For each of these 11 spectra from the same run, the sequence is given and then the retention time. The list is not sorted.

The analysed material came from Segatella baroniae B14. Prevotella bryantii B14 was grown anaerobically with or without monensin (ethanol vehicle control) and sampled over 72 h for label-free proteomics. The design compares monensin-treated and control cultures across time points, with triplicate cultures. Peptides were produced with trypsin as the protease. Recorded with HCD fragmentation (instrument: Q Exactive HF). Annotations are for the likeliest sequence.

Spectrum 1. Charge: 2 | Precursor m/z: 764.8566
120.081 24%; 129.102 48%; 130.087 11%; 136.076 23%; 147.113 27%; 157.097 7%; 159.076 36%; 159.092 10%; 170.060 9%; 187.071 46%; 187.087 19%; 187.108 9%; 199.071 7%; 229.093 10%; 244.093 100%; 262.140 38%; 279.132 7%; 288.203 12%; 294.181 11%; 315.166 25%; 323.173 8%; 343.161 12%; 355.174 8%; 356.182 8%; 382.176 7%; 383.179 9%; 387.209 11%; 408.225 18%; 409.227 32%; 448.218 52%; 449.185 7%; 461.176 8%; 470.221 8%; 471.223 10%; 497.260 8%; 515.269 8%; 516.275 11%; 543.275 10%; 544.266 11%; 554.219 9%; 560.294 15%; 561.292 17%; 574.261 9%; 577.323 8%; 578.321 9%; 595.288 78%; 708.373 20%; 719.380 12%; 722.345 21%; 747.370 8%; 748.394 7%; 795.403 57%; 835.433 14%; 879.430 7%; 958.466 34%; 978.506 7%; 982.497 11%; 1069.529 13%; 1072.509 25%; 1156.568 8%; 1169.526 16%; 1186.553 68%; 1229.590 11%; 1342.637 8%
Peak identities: {"244.093": "b3", "595.288": "y4", "1186.553": "y9", "795.403": "y6", "448.218": "y3", "129.102": "y1-18", "187.071": "b2", "262.140": "y2", "159.076": "a2", "958.466": "y7", "147.113": "y1", "1072.509": "y8", "315.166": "a4", "120.081": "imm(F)", "136.076": "imm(Y)", "708.373": "y5", "1169.526": "y9-17", "343.161": "b4", "130.087": "y1-17", "229.093": "NN internal", "159.092": "imm(W)", "471.223": "y7-17(2+)", "554.219": "b6-17", "1342.637": "y11", "449.185": "FWD internal", "157.097": "GV internal"}
Sequences that fit:
1. DAGVNNYSIFWDK - 99%
Eluted at 70.3 min

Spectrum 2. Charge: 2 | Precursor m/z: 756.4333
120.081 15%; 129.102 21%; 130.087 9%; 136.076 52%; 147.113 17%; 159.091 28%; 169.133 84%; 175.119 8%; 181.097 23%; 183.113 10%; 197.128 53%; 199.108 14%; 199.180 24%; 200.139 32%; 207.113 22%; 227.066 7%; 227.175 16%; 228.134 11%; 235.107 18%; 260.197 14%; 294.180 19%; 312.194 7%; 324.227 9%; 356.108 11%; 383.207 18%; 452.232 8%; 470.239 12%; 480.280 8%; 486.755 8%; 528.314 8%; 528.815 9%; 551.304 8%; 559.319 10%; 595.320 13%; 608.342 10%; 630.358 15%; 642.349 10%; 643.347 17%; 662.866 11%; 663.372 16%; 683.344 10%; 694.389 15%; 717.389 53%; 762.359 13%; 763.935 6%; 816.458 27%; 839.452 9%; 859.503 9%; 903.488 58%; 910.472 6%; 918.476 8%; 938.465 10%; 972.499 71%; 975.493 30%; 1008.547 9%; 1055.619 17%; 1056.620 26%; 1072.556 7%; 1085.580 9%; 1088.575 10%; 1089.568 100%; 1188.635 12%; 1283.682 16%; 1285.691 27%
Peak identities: {"1089.568": "y10", "903.488": "y9", "717.389": "y7", "159.091": "imm(W)", "1285.691": "y12", "816.458": "y8", "199.180": "a2", "129.102": "y1-18", "383.207": "PVW internal", "147.113": "y1", "643.347": "y12(2+)", "227.175": "b2", "630.358": "y6", "260.197": "y2", "470.239": "PVWS internal", "1188.635": "y11", "559.319": "y5", "324.227": "b3", "130.087": "y1-17"}
Sequences that fit:
1. ILPVWSVSANANLK - 99%
Probable second peptide in the scan: YASTLGYFGAGYLK (2+), giving b2 235.107, y4 480.280, y6 608.342, y8 918.476, y9 975.493, y10 1088.575
Eluted at 70.9 min

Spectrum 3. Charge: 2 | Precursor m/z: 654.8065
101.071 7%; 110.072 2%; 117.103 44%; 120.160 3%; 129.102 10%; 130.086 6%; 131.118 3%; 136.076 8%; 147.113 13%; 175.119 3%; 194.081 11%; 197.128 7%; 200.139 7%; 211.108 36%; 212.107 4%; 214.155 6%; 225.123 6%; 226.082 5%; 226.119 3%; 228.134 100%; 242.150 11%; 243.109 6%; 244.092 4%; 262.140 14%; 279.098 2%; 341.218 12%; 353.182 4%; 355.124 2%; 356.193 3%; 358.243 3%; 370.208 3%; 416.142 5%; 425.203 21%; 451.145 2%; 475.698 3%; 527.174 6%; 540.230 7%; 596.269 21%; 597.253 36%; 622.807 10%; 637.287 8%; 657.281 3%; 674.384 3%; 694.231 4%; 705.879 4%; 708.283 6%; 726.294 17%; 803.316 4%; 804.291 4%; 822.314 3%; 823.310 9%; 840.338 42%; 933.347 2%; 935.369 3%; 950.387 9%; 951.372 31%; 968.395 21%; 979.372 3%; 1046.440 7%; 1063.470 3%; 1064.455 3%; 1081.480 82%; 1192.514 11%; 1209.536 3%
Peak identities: {"228.134": "b2", "1081.480": "y9", "840.338": "y7", "211.108": "b2-17", "597.253": "y5", "951.372": "y8-17", "968.395": "y8", "425.203": "y3", "596.269": "y10-18(2+)", "726.294": "y6", "262.140": "y2", "147.113": "y1", "341.218": "b3", "1192.514": "y10-17", "242.150": "QL internal", "129.102": "y1-18", "950.387": "y8-18", "823.310": "y7-17", "136.076": "imm(Y)", "101.071": "imm(Q)", "540.230": "y4", "200.139": "a2", "243.109": "QN internal", "708.283": "y6-18", "130.086": "y1-17", "214.155": "QL-28 internal", "416.142": "NEGD internal", "226.082": "NE-18 internal", "244.092": "NE internal", "1064.455": "y9-17", "356.193": "LQN internal", "1063.470": "y9-18", "370.208": "QLQ internal", "1209.536": "y10", "475.698": "y8-18(2+)", "279.098": "DY internal", "451.145": "GDYD internal"}
Sequences that fit:
1. VQLQNEGDYDK - 99%
Eluted at 36.9 min

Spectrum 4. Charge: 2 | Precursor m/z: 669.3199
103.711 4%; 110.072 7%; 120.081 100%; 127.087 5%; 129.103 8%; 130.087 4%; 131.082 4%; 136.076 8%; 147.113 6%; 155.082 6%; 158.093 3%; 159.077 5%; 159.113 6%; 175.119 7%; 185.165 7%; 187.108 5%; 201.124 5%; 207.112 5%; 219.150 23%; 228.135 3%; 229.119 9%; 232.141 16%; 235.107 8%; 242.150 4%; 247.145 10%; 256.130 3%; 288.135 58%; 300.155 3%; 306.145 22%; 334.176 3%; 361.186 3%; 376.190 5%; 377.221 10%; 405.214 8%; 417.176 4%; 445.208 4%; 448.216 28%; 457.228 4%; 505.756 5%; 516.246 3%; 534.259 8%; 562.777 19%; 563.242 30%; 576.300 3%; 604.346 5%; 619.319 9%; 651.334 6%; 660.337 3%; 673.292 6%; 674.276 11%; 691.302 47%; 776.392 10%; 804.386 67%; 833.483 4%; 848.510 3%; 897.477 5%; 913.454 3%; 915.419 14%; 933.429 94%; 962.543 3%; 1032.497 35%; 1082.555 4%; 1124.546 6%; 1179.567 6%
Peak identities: {"120.081": "imm(F)", "933.429": "y8", "804.386": "y7", "288.135": "b3-18", "691.302": "y6", "1032.497": "y9", "563.242": "y5", "448.216": "y4", "219.150": "FV-28 internal", "306.145": "b3", "232.141": "y2", "915.419": "y8-18", "674.276": "y6-17", "377.221": "a4", "247.145": "FV internal", "229.119": "VE internal", "405.214": "b4", "235.107": "SF internal", "534.259": "b5", "175.119": "y1", "1179.567": "y10", "673.292": "y6-18", "376.190": "FVE internal", "159.077": "b2", "201.124": "VE-28 internal", "207.112": "SF-28 internal", "242.150": "LQ internal", "131.082": "a2", "516.246": "b5-18", "361.186": "y3", "158.093": "y1-17", "334.176": "SFV internal"}
Sequences that fit:
1. ASFVELQDSEGR - 99%
Eluted at 51.7 min

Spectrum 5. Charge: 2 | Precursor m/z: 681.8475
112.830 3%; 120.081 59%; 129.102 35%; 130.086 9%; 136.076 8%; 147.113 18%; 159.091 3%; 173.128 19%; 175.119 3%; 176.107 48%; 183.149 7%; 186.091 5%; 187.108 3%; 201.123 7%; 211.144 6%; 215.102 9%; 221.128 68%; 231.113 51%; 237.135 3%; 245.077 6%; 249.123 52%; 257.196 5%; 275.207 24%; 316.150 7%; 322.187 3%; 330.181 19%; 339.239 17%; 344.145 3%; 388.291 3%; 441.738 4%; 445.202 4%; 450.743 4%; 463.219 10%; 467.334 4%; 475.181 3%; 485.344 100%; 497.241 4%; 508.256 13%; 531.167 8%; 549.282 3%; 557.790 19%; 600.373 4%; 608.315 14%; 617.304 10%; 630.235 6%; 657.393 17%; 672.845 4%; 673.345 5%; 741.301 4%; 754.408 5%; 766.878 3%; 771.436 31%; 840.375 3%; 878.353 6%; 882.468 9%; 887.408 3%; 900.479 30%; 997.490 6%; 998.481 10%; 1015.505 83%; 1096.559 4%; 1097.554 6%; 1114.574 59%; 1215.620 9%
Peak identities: {"485.344": "y4", "1015.505": "y9", "221.128": "a2", "120.081": "imm(F)", "1114.574": "y10", "249.123": "b2", "231.113": "b2-18", "129.102": "y1-18", "771.436": "y7", "900.479": "y8", "275.207": "y2", "173.128": "TV-28 internal", "557.790": "y10(2+)", "330.181": "b3-18", "147.113": "y1", "339.239": "PIK internal", "657.393": "y6", "608.315": "y11(2+)", "508.256": "y9(2+)", "998.481": "y9-17", "463.219": "b4", "130.086": "y1-17", "882.468": "y8-18", "1215.620": "y11", "215.102": "VD internal", "316.150": "TVD internal", "183.149": "PI-28 internal", "201.123": "TV internal", "211.144": "PI internal", "1097.554": "y10-17", "878.353": "b8", "997.490": "y9-18", "245.077": "DE internal", "257.196": "y2-18", "673.345": "precursor-18(2+) M+1", "754.408": "y7-17", "450.743": "y8(2+)", "672.845": "precursor-18(2+)", "600.373": "y5", "1096.559": "y10-18", "441.738": "y8-18(2+)", "467.334": "y4-18", "344.145": "VDE internal", "549.282": "y10-17(2+)", "187.108": "VD-28 internal", "388.291": "y3"}
Sequences that fit:
1. FTVDENGDPIKK - 99%
Eluted at 43.3 min

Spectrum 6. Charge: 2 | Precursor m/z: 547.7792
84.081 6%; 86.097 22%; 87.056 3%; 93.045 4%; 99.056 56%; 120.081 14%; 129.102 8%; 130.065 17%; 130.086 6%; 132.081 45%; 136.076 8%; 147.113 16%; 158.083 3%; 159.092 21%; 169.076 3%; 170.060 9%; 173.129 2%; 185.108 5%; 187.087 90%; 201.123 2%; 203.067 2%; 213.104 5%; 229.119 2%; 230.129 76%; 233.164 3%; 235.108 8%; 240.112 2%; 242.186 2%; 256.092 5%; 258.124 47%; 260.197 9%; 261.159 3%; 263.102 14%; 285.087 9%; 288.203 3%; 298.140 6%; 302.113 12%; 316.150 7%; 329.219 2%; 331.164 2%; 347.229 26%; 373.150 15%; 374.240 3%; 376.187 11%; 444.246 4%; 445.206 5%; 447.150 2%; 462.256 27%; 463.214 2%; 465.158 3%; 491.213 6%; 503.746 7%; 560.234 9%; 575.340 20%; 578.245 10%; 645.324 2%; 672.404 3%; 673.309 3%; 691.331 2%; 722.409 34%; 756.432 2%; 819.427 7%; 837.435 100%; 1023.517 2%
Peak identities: {"837.435": "y7", "230.129": "a2", "258.124": "b2", "722.409": "y6", "462.256": "y4", "347.229": "y3", "86.097": "imm(L/I)", "159.092": "imm(W)", "575.340": "y5", "147.113": "y1", "373.150": "b3", "263.102": "DF internal", "120.081": "imm(F)", "302.113": "WD internal", "376.187": "DFI internal", "260.197": "y2", "129.102": "y1-18", "235.108": "DF-28 internal", "503.746": "y8-17(2+)", "316.150": "IDS internal", "819.427": "y7-18", "298.140": "IDS-18 internal", "130.086": "y1-17", "84.081": "imm(K-17)", "491.213": "DFID internal", "444.246": "y4-18", "233.164": "FI-28 internal", "261.159": "FI internal", "1023.517": "y8", "173.129": "SL-28 internal", "229.119": "ID internal", "329.219": "y3-18", "242.186": "y2-18", "203.067": "DS internal", "240.112": "b2-18", "201.123": "SL internal"}
Sequences that fit:
1. AWDFIDSLK - 99%
Eluted at 76.1 min

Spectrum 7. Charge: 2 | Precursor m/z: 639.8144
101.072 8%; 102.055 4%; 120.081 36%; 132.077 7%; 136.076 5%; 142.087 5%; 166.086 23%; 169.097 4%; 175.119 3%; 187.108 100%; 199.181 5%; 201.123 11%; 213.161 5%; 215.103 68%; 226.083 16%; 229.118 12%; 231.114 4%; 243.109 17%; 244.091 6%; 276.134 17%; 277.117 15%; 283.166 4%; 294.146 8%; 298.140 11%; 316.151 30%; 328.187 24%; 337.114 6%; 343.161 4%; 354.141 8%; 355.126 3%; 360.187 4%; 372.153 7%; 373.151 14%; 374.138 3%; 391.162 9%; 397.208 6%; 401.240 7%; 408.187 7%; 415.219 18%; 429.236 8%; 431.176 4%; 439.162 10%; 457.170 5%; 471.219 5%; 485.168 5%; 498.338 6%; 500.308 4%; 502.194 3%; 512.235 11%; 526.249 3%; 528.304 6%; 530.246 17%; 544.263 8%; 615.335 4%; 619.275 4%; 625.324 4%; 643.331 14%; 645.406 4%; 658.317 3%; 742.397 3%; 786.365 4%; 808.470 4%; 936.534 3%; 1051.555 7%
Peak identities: {"187.108": "a2", "215.103": "b2", "120.081": "imm(F)", "316.151": "LSD internal", "328.187": "b3", "166.086": "y1", "415.219": "b4", "530.246": "b5", "243.109": "NQ internal", "276.134": "y2-18", "226.083": "EN-18 internal", "277.117": "y2-17", "643.331": "b6", "229.118": "DI internal", "201.123": "LS internal", "512.235": "b5-18", "298.140": "LSD-18 internal", "391.162": "y3-17", "101.072": "imm(Q)", "429.236": "LSDI internal", "294.146": "y2", "354.141": "ENQ-18 internal", "408.187": "y3", "372.153": "ENQ internal", "244.091": "EN internal", "397.208": "b4-18", "213.161": "VL internal", "471.219": "VENQ internal", "625.324": "b6-18", "619.275": "y5-17", "102.055": "imm(E)", "615.335": "a6", "343.161": "VEN internal", "742.397": "b7"}
Sequences that fit:
1. DVLSDIVENQF - 99%
Eluted at 81.6 min

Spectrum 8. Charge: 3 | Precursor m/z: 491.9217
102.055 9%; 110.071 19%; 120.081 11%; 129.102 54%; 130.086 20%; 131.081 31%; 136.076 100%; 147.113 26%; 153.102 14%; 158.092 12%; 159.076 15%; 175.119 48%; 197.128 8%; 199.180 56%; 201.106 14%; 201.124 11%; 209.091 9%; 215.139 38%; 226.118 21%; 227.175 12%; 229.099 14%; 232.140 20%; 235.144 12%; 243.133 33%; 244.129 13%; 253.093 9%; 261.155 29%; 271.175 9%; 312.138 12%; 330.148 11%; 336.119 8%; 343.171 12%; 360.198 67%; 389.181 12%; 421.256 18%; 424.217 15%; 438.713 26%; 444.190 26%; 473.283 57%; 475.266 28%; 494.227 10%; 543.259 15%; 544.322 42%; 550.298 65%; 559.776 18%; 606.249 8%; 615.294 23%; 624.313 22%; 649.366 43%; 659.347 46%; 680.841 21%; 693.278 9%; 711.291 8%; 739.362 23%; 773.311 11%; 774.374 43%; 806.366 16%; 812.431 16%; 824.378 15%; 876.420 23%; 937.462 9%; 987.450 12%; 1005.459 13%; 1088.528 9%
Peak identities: {"136.076": "imm(Y)", "199.180": "a2", "129.102": "y1-18", "131.081": "y2(2+)", "261.155": "y2", "438.713": "y7(2+)", "147.113": "y1", "876.420": "y7", "739.362": "y6", "615.294": "y10-18(2+)", "680.841": "y11(2+)", "130.086": "y1-17", "110.071": "imm(H)", "559.776": "y9(2+)", "424.217": "y3", "1005.459": "y8", "244.129": "y2-17", "227.175": "b2", "987.450": "y8-18", "494.227": "y8-18(2+)", "937.462": "b8", "102.055": "imm(E)"}
Sequences that fit:
1. ILELEHDSLYNK - 99%
Probable second peptide in the scan: SAPMTNVDDALQGR (3+), giving b2 159.076, y1 175.119, y2 232.140, y3 360.198, y4 473.283, y5 544.322, y6 659.347, y7 774.374, y10 1088.528
Eluted at 54.3 min

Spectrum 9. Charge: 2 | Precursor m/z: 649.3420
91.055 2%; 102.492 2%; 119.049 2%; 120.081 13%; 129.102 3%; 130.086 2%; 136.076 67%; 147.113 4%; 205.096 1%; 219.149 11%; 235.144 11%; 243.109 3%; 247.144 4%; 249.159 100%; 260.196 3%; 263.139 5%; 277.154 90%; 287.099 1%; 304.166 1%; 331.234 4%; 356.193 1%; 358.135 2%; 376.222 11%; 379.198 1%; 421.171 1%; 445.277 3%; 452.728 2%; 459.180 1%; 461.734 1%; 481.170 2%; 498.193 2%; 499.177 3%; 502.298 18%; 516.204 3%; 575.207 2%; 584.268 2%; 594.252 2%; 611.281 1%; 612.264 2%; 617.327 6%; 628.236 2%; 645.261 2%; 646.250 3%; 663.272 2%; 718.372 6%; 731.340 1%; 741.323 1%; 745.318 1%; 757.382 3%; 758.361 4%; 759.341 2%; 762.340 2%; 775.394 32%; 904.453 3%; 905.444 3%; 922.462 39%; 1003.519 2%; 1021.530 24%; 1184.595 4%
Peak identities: {"249.159": "a2", "277.154": "b2", "136.076": "imm(Y)", "922.462": "y9", "775.394": "y8", "1021.530": "y10", "502.298": "y5", "120.081": "imm(F)", "219.149": "VF-28 internal", "235.144": "YV-28 internal", "376.222": "b3", "718.372": "y7", "617.327": "y6", "263.139": "YV internal", "147.113": "y1", "331.234": "y3", "247.144": "VF internal", "1184.595": "y11", "758.361": "y8-17", "260.196": "y2", "904.453": "y9-18", "757.382": "y8-18", "905.444": "y9-17", "243.109": "GNA internal", "129.102": "y1-18", "445.277": "y4", "358.135": "DGNA internal", "452.728": "y9-18(2+)", "130.086": "y1-17", "1003.519": "y10-18", "421.171": "FGTD internal", "205.096": "FG internal", "287.099": "DGN internal", "461.734": "y9(2+)", "356.193": "GNAL internal", "304.166": "VFG internal", "379.198": "y8-18(2+)"}
Sequences that fit:
1. IYVFGTDGNALK - 99%
Eluted at 62.1 min

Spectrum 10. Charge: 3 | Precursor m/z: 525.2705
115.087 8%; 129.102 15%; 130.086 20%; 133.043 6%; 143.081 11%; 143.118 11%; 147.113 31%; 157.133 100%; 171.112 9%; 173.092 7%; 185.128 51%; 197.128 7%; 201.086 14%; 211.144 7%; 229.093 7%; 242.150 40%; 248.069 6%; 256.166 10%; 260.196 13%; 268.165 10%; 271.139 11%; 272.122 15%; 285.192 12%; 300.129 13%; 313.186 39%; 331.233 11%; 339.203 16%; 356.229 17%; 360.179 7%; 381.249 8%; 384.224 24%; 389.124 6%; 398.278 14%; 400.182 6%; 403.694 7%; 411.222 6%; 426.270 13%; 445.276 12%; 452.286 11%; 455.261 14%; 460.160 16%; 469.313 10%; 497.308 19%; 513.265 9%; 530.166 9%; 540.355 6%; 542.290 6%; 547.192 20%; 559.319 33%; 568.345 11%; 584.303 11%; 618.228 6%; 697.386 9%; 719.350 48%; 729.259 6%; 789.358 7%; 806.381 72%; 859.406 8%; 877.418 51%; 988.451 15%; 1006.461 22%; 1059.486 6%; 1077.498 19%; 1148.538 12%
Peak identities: {"157.133": "a2", "806.381": "y7", "185.128": "b2", "877.418": "y8", "719.350": "y6", "242.150": "LAG internal", "313.186": "b4", "559.319": "y5", "147.113": "y1", "1006.461": "y9", "130.086": "y1-17", "497.308": "b6", "1077.498": "y10", "460.160": "C(cam)NNA internal", "129.102": "y1-18", "272.122": "AAE internal", "988.451": "y9-18", "398.278": "a5", "201.086": "AE internal", "260.196": "y2", "426.270": "b5", "300.129": "NNA internal", "285.192": "a4", "1148.538": "y11", "445.276": "y4", "143.118": "GI-28 internal", "143.081": "AA internal", "331.233": "y3", "568.345": "b7", "469.313": "a6", "256.166": "b3", "697.386": "b8", "171.112": "GI internal", "115.087": "AA-28 internal", "859.406": "y8-18", "403.694": "y7(2+)", "789.358": "y7-17", "173.092": "AE-28 internal", "229.093": "NN internal", "360.179": "y6(2+)", "1059.486": "y10-18", "542.290": "y5-17", "248.069": "SC(cam) internal", "389.124": "C(cam)NN internal", "133.043": "imm(C(cam))"}
Sequences that fit:
1. ALAGIAAEASC(cam)NNAIK - 99%
Eluted at 53.0 min

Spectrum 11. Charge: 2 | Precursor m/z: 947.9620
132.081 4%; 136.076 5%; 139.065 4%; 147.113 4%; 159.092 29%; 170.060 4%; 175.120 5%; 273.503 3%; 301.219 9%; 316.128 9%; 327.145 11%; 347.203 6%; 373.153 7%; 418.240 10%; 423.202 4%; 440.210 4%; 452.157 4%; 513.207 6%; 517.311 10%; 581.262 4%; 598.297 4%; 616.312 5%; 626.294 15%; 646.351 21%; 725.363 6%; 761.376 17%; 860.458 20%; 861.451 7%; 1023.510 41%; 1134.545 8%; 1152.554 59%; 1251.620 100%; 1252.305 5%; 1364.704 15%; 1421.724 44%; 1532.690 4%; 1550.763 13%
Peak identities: {"1251.620": "y11", "1152.554": "y10", "1421.724": "y13", "1023.510": "y9", "159.092": "imm(W)", "646.351": "y6", "761.376": "y7", "1364.704": "y12", "626.294": "b6-18", "1550.763": "y14", "327.145": "b3-18", "517.311": "y5", "418.240": "y4", "316.128": "WE internal", "1134.545": "b10", "373.153": "WEG internal", "725.363": "b7-18", "513.207": "b5-18", "347.203": "y3", "175.120": "y1", "136.076": "imm(Y)"}
Sequences that fit:
1. GTWEGIVEYVDEVATAR - 99%
Eluted at 89.5 min